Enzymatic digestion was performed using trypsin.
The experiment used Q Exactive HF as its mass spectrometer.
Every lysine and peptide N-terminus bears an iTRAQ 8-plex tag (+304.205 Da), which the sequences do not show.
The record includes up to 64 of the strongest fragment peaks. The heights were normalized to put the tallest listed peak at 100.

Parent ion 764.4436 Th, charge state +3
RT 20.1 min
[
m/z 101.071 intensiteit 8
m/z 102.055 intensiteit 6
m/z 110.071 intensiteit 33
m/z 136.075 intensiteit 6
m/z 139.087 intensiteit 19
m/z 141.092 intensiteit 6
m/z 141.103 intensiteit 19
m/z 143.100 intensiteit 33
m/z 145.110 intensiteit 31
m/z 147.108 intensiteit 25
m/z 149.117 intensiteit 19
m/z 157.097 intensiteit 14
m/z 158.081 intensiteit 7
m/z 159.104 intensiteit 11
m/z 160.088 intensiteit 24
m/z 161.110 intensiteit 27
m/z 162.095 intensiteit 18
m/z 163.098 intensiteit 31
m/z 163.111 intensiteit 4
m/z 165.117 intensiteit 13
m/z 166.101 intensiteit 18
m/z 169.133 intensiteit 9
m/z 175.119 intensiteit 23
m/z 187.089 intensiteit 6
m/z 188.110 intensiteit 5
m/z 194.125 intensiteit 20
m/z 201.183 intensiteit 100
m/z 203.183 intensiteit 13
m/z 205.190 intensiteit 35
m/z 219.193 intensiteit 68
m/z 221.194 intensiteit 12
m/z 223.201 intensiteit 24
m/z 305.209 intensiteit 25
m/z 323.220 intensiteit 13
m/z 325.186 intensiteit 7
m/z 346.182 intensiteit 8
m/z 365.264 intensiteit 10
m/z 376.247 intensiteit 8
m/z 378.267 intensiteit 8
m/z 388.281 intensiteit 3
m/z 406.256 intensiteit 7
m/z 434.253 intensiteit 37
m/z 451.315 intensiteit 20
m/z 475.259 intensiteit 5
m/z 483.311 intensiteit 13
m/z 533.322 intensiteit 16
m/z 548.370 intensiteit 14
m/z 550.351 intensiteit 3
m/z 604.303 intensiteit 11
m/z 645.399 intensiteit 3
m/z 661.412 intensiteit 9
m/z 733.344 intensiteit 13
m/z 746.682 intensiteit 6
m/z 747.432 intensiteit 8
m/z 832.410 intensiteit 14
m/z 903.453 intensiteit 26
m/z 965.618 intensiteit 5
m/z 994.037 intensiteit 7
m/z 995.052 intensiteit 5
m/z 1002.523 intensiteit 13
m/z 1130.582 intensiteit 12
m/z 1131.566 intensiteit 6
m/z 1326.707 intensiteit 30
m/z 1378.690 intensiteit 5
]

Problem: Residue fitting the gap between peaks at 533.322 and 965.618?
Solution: The spacing comes out at 432.296. That corresponds to lysine (K) with an iTRAQ 8-plex tag, residue mass 432.300.

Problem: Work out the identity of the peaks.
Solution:
* 475.259 = y4
* 604.303 = y5 +E
* 733.344 = y6 +E
* 832.410 = y7 +V
* 903.453 = y8 +A
* 1002.523 = y9 +V
* 1130.582 = y10 +Q
* 1326.707 = y12 +PV
* 434.253 = b1 +E
* 533.322 = b2 +V
* 965.618 = b3 +K
* 483.311 = b3^2
* 645.399 = b6^2 +PVQ
* 406.256 = a1
* 101.071 = immonium Q
* 102.055 = immonium E
* 305.209 = tag ion

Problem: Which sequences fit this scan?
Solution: EVKPVQVAVEEQTRA
Probability correct: 0.99
Lower-ranked matches: n/a

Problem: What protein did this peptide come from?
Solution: Translocase of inner mitochondrial membrane 29 (A0A3Q1GN89), residues 243 to 257.

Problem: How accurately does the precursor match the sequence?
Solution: Using the theoretical m/z of 764.4441, one obtains an error of -0.7 ppm.

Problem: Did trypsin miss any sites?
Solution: 1 missed: after R14.